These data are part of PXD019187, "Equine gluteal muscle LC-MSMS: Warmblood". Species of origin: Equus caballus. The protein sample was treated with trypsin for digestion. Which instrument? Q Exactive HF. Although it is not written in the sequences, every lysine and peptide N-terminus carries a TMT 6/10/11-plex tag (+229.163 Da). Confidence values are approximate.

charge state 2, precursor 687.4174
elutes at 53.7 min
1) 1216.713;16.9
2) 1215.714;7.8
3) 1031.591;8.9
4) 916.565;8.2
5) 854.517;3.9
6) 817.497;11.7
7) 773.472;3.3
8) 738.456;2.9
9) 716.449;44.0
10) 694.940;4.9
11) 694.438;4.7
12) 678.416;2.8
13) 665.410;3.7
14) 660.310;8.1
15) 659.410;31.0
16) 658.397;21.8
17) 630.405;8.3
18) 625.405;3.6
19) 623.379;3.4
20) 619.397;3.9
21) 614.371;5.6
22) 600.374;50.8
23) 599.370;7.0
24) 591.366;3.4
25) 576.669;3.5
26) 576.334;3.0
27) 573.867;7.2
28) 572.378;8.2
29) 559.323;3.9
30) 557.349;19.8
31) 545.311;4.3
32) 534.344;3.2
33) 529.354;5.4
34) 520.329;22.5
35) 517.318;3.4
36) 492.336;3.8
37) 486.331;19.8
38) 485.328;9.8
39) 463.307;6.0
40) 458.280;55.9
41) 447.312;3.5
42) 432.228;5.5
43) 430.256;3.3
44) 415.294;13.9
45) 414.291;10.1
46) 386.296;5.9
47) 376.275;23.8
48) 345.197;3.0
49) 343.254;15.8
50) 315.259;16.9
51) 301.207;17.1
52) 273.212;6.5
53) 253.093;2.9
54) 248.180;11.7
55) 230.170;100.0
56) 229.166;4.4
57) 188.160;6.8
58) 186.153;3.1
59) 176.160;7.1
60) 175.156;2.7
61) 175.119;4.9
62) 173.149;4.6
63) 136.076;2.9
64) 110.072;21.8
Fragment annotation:
* 376.275 = y1 +K
* 463.307 = y2 +S
* 520.329 = y3 +G
* 619.397 = y4 +V
* 716.449 = y5 +P
* 817.497 = y6 +T
* 916.565 = y7 +V
* 1031.591 = y8 +D
* 343.254 = b1 +I
* 458.280 = b2 +D
* 557.349 = b3 +V
* 658.397 = b4 +T
* 854.517 = b6 +PV
* 315.259 = a1
* 529.354 = a3
* 630.405 = a4
* 678.416 = prec-H2O++
* 230.170 = intact tag
Proposed peptide: IDVTPVGSK
Chance of being right: 99%
Molecular formula: C56[13C]8H110N12[15N]2O18
Theoretical neutral mass: 1372.8332 Da
Mass error: -9.4 ppm
Share of listed intensity explained: 51%
Backbone bonds with an ion: 8 of 8
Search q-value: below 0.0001
Source protein: Titin (TTN, A0A5F5PKC5)
Protein's organism: Equus caballus
Neutral mass: 1372.820 Da
Stretches of unproven order: none